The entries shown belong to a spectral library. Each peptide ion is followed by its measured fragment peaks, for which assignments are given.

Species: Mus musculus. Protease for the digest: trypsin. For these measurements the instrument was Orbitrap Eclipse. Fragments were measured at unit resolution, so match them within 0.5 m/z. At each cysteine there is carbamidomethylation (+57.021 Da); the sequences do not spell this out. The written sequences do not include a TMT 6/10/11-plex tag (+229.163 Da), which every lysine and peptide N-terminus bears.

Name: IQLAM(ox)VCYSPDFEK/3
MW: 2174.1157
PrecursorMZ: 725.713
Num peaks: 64
213.1 23
219.1 8
230.2 62
236.2 9
247.3 9
248.2 21
293.0 9
296.2 12
315.2 11 a1+
316.2 10
328.4 36 b4++
343.2 16 b1+
344.4 11
360.2 11
376.3 52 y1+
377.2 12 y1+ iso1
401.6 26
411.2 14
432.8 11 y5++
441.2 14
453.9 12
471.4 33 b2+
472.2 19
485.6 12
487.2 13
505.3 39 y2+
506.2 10 y2+ iso1
522.9 8
553.6 8
557.8 9 y7++
584.4 64 b3+
585.4 16 b3+ iso1
587.2 8
602.1 8
634.3 11
652.5 63 y3+
653.5 12 y3+ iso1
654.4 10
655.4 100 b4+
656.3 20
657.0 12
704.9 29 b10++
738.3 29
739.5 17
767.4 36 y4+
768.2 14
802.5 74 b5+
803.4 31 b5+ iso1
804.4 11
837.4 12
846.5 9 y5-H2O+
864.4 99 y5+
865.5 45 y5+ iso1
866.6 11
901.6 23 b6+
902.5 19
918.4 8
951.5 17 y6+
952.4 14
953.7 8
997.7 10
1061.7 16 b7+
1062.5 11 b7+ iso1
1114.5 11 y7+
Chance of being right: 99%

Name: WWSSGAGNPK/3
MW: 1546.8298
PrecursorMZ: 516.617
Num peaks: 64
212.1 5
213.1 6
214.1 5
228.1 10
229.1 8
230.2 35
231.1 5
237.3 53 y2++
242.1 9
243.1 3
246.1 5
248.2 6
277.1 34
301.4 5
307.2 5
314.1 9
331.2 7
356.2 6
365.2 12
376.3 46 y1+
377.3 9 y1+ iso1
403.3 5
416.3 17 b1+
417.3 6
445.3 5
472.4 5
473.3 100 y2+
474.4 18 y2+ iso1
475.5 6
491.2 6
512.8 11
523.2 6
542.3 4
560.3 8
574.4 6 a2+
588.1 25
589.4 4
602.4 18 b2+
603.3 4 b2+ iso1
604.6 6
630.4 3
644.5 6 y4+
671.3 6 b3-H2O+
689.4 13 b3+
690.4 4 b3+ iso1
701.5 7
718.3 7
719.3 4
748.4 3 a4+
758.4 6 b4-H2O+
776.4 8 b4+
815.4 5
833.3 30 b5+
834.3 10 b5+ iso1
835.2 3
846.3 4
847.3 4
876.4 6
904.5 11 b6+
961.5 22 b7+
962.5 10 b7+ iso1
978.6 5
979.5 3
1075.5 4 b8+
Chance of being right: 99%

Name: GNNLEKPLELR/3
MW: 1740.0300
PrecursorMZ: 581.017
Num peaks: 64
211.2 3
229.2 3
230.2 29
248.2 2
271.2 6 y2-NH3+
287.1 4 b1+
288.2 54 y2+
289.1 5
304.2 2
313.2 2
340.2 6
377.0 2
400.0 2
401.3 5 b2+
417.2 2 y3+
418.3 2
453.3 2
471.1 2
487.3 5 a3+
492.8 8 y6++
493.5 4
515.3 16 b3+
516.3 4 b3+ iso1
517.4 56
543.9 11
549.6 4
558.0 52 b6++
575.4 12 precursor-H2O+++
600.3 4
610.4 4
613.8 4 y8++
627.4 12 y5+
628.4 8 b4+
648.9 11
662.6 12
663.4 7
697.4 6
705.4 3
713.7 20
727.6 68 b9++
729.4 3
757.3 21 b5+
783.9 26 b10++
785.2 11
792.5 100
793.5 38
794.2 36
827.5 3
956.6 2
957.6 4
958.5 2
959.5 4
960.5 2
967.6 2 y6-NH3+
984.6 3 y6+
985.7 2
1096.7 2
1113.7 2 y7+
1166.7 2
1167.6 2
1296.8 4
1297.7 2
1298.7 3
1299.7 2
Chance of being right: 99%

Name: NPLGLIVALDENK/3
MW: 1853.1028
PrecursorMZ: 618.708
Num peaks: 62
213.1 2
217.2 2
229.1 4
230.2 22
231.1 1
245.1 3
263.8 2
284.2 3
300.1 3
306.2 6
313.3 2
330.2 3
344.2 11 b1+
362.8 17 b5++
363.5 4
376.3 17 y1+
377.3 2 y1+ iso1
405.3 3
415.3 1
419.4 28 b6++
441.2 2 b2+
468.9 9 b7++
473.3 4 y2-NH3+
489.2 1
490.3 30 y2+
491.4 5 y2+ iso1
504.6 1
526.4 2 a3+
554.4 6 b3+
555.4 1 b3+ iso1
601.3 9 y3-H2O+
602.4 5
610.3 2
611.4 53 b4+
612.6 9 b4+ iso1
696.4 9 a5+
717.3 5
724.4 100 b5+
725.4 24 b5+ iso1
726.3 7
733.7 4
734.5 45 y4+
735.6 10 y4+ iso1
809.6 3
829.4 1
830.4 2
836.8 4
837.6 58 b6+
838.7 22 b6+ iso1
847.5 21 y5+
848.6 7 y5+ iso1
900.5 1
901.4 2
918.5 18 y6+
919.5 7 y6+ iso1
920.6 1
936.6 13 b7+
937.7 5 b7+ iso1
1007.6 12 b8+
1008.6 4 b8+ iso1
1017.6 6 y7+
1018.6 3 y7+ iso1
Chance of being right: 99%

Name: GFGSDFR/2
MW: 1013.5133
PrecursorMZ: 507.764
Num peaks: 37
230.2 8
235.1 1
248.2 11
259.2 2
263.1 2
287.2 6 b1+
288.2 1
305.2 8 y2-NH3+
322.2 100 y2+
323.1 4
406.2 3 a2+
430.2 1
434.2 4 b2+
436.0 1
475.8 4
482.9 1
491.3 5 b3+
498.8 2
550.4 3 a4+
560.3 1
578.4 6 b4+
581.3 1
595.4 3
596.4 1
621.4 10
643.7 1
675.3 3 b5-H2O+
693.4 81 b5+
728.3 2
785.4 4
839.3 2
840.4 4 b6+
856.4 5
857.4 12
858.4 8
859.4 6
860.5 7
Chance of being right: 99%

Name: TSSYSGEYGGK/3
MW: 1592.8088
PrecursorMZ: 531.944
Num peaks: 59
217.3 2 y2++
221.2 3
230.2 21
231.2 3
233.2 2
244.0 2
245.9 2
247.2 6
248.2 3
274.2 3
275.2 2
303.2 3 a1+
304.2 2
331.3 9 b1+
332.2 2
369.5 6
376.3 14 y1+
377.2 3 y1+ iso1
383.9 4
418.3 8 b2+
419.3 3 b2+ iso1
433.3 35 y2+
434.4 8 y2+ iso1
477.3 6 a3+
487.3 8 b3-H2O+
490.3 100 y3+
491.3 31 y3+ iso1
492.3 6
505.3 29 b3+
506.2 10 b3+ iso1
562.3 1
631.4 3
640.4 11 a4+
641.6 6
650.4 4 b4-H2O+
653.5 23 y4+
654.6 14
668.3 19 b4+
669.4 10 b4+ iso1
727.4 4
728.4 2
737.4 3 b5-H2O+
755.4 15 b5+
756.6 11
784.4 4
794.4 5 b6-H2O+
795.6 4
812.4 24 b6+
813.6 22
839.5 2 y6+
840.5 1 y6+ iso1
913.4 18
914.4 13
915.6 4
923.5 2
924.5 1
941.5 29 b7+
942.5 21 b7+ iso1
943.6 6
Chance of being right: 99%